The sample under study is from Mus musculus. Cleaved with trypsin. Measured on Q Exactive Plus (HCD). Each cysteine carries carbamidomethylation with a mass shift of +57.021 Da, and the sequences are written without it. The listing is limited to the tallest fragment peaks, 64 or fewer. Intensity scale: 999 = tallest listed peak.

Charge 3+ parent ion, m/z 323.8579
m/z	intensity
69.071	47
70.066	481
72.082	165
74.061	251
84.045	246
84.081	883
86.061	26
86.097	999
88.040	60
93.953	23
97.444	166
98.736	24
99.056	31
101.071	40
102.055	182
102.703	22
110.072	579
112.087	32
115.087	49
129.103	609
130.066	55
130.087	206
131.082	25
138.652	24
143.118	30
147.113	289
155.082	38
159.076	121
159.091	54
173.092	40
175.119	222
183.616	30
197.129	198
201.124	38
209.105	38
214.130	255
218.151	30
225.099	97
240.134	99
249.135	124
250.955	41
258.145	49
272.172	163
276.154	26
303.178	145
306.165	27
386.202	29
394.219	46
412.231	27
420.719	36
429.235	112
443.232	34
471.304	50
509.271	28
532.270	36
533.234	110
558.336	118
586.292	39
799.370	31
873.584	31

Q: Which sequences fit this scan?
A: RGPTSARPK
Probability: 95%
Other contenders: none found

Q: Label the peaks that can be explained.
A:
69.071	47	n/a
70.066	481	imm P
72.082	165	n/a
74.061	251	y(1) 2+
84.045	246	n/a
84.081	883	imm K-NH3
86.061	26	n/a
86.097	999	n/a
88.040	60	n/a
93.953	23	n/a
97.444	166	n/a
98.736	24	n/a
99.056	31	b(2)-NH3 2+
101.071	40	n/a
102.055	182	n/a
102.703	22	n/a
110.072	579	n/a
112.087	32	imm R-NH3
115.087	49	n/a
129.103	609	y(1)-H2O
130.066	55	n/a
130.087	206	y(1)-NH3
131.082	25	n/a
138.652	24	n/a
143.118	30	n/a
147.113	289	y(1)
155.082	38	n/a
159.076	121	n/a
159.091	54	n/a
173.092	40	n/a
175.119	222	n/a
183.616	30	n/a
197.129	198	n/a
201.124	38	n/a
209.105	38	n/a
214.130	255	b(2)
218.151	30	n/a
225.099	97	n/a
240.134	99	n/a
249.135	124	n/a
250.955	41	n/a
258.145	49	n/a
272.172	163	n/a
276.154	26	n/a
303.178	145	n/a
306.165	27	n/a
386.202	29	n/a
394.219	46	b(4)-H2O
412.231	27	b(4)
420.719	36	n/a
429.235	112	n/a
443.232	34	n/a
471.304	50	y(4)
509.271	28	n/a
532.270	36	n/a
533.234	110	n/a
558.336	118	y(5)
586.292	39	n/a
799.370	31	n/a
873.584	31	n/a

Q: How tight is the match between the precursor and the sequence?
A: The calculated m/z is 323.8578, so the error is +0.3 ppm.